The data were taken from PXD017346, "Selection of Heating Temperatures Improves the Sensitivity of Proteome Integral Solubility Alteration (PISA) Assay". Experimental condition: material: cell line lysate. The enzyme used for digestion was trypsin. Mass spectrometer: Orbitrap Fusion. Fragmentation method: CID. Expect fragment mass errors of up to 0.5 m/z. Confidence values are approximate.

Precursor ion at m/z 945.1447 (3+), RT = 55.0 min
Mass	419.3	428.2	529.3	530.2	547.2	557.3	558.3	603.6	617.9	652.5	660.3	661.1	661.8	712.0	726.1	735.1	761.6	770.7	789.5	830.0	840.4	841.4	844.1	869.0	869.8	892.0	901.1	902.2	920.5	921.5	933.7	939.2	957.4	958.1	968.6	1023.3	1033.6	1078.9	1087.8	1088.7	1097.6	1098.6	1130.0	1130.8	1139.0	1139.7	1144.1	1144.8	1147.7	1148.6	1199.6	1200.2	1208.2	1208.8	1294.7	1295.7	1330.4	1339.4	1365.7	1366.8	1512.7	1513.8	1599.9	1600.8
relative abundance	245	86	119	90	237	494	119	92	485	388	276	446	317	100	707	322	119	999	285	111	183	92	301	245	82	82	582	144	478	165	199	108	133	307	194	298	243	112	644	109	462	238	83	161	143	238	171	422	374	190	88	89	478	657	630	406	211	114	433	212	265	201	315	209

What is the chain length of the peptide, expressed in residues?
22 residues.

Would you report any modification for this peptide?
Yes, this peptide has a TMT 6/10/11-plex tag on the N-terminus.

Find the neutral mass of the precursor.
2832.412 Da. Working: subtract the proton mass 1.00728 from the m/z, then multiply by 3.

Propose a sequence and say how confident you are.
(tmt)-VVEPGEQEHSFAFNIMEIQPFR
Confidence: 99%

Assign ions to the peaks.
b12++ 770.7
b11-H2O++ 726.1
b17++ 1087.8
y10 1294.7
b14++ 901.1
b3 557.3
b9++ 617.9
y7 920.5
b19++ 1208.2
b8 1097.6
y11 1365.7
y10 isotope 1295.7
y9 1147.7
b11++ 735.1
y13 1599.9
b13++ 844.1
b16++ 1023.3
y6 789.5
y5 660.3
y12 1512.7
y3 419.3
y14++ 869.0
y8 1033.6
b8 isotope 1098.6
y4 547.2
y11 isotope 1366.8
b21++ 1330.4
y13 isotope 1600.8
y12 isotope 1513.8
y15++ 933.7
b7 968.6
y9 isotope 1148.6
b6 840.4
b18++ 1144.1
y7 isotope 921.5
y19++ 1139.0
b15++ 957.4
b3 isotope 558.3
y4-H2O or a3 529.3
b12-H2O++ 761.6
parent-H2O+++ 939.2
b6 isotope 841.4
y19-H2O++ 1130.0
b14-H2O++ 892.0

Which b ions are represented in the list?
b3, b6, b7, b8, b9, b11, b12, b13, b14, b15, b16, b17, b18, b19 and b21.

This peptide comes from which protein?
Semaphorin-7A (SEMA7A, O75326), residues 439 to 460.

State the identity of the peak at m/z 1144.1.
That's b18++ at m/z 1144.1, in other words the first 18 residues (VVEPGEQEHSFAFNIMEI), charge 2+.

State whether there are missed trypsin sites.
There are none.